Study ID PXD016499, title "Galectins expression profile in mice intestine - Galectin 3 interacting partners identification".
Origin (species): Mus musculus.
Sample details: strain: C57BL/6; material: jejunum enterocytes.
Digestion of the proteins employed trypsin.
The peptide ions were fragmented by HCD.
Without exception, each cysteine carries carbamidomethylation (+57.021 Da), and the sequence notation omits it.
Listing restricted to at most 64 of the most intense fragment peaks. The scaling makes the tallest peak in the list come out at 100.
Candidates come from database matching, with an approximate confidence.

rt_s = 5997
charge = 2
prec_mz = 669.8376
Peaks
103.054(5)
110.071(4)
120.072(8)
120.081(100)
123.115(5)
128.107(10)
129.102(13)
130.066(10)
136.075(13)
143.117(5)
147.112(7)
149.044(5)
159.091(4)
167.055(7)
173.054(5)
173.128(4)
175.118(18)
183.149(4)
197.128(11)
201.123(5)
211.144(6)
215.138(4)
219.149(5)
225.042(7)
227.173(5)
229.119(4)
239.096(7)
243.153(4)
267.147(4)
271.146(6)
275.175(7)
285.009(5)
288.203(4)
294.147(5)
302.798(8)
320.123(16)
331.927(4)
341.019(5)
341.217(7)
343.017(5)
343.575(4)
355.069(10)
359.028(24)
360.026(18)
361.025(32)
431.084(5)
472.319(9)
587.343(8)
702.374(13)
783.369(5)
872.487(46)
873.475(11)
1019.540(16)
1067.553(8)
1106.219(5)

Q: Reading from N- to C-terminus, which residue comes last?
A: R = arginine.

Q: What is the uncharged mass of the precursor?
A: 1337.661 Da, which is the difference m/z − 1.00728 multiplied by 2.

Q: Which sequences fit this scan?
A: DGFFGLDDALLR (confidence 0.99)

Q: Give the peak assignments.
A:
  120.081 Imm-F
  173.054 b2
  175.118 y1
  201.123 internal LD-CO
  227.173 internal LL
  229.119 internal LD
  288.203 y2
  320.123 b3
  472.319 y4
  587.343 y5
  702.374 y6
  872.487 y8
  1019.540 y9

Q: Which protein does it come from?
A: Pseudouridylate synthase TRUB2, mitochondrial (Trub2, Q91WG3), residues 260 to 271.